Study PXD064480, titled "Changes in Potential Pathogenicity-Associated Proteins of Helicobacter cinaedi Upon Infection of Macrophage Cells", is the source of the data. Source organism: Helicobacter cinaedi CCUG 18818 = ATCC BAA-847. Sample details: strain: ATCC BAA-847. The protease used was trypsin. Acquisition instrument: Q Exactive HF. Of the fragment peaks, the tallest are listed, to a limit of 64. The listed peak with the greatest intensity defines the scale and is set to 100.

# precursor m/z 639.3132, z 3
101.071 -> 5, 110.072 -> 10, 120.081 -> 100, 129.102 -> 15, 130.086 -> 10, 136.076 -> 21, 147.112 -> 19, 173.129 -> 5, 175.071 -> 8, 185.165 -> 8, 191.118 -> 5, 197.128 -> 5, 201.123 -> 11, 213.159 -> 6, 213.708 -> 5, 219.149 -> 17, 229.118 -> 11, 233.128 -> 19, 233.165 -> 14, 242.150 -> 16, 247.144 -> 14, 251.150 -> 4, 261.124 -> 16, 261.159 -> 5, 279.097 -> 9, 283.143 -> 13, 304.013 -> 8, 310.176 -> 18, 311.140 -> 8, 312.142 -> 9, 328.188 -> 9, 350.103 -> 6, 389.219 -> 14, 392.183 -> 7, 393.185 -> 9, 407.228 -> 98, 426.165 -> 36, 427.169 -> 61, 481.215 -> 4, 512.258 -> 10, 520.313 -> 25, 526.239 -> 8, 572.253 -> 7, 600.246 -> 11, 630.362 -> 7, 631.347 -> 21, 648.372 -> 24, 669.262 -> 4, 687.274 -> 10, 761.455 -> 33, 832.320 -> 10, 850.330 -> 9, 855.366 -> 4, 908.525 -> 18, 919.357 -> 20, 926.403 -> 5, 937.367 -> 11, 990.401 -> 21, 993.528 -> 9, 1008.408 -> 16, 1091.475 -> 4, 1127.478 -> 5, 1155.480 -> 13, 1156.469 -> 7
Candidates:
1. DSM(+15.99)IHSYSAFIQLPYK - confident
Molecular formula: C88H130N20O26S
Precursor error: -0.4 ppm
Bonds covered: 12 of 15
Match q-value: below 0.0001
Protein's organism: Helicobacter cinaedi
Order not fixed by the main ion series: D1-M3, I4-H5
Assignments: 147.112 [y1], 310.176 [y2], 407.228 [y3], 520.313 [y4], 648.372 [y5], 761.455 [y6], 908.525 [y7], 350.103 [b3], 600.246 [b5], 687.274 [b6], 850.330 [b7], 937.367 [b8], 1008.408 [b9], 1155.480 [b10], 129.102 [y1-H2O], 130.086 [y1-NH3], 389.219 [y3-H2O], 631.347 [y5-NH3], 669.262 [b6-H2O], 832.320 [b7-H2O], 919.357 [b8-H2O], 990.401 [b9-H2O], 1091.475 [b10-CH4SO], 175.071 [a2], 572.253 [a5], 1127.478 [a10], 233.165 [internal-FI-CO], 242.150 [internal-IQ], 251.150 [internal-IH], 261.124 [internal-M(+15.99)I], 261.159 [internal-FI], 101.071 [immonium Q], 110.072 [immonium H], 120.081 [immonium F], 136.076 [immonium Y]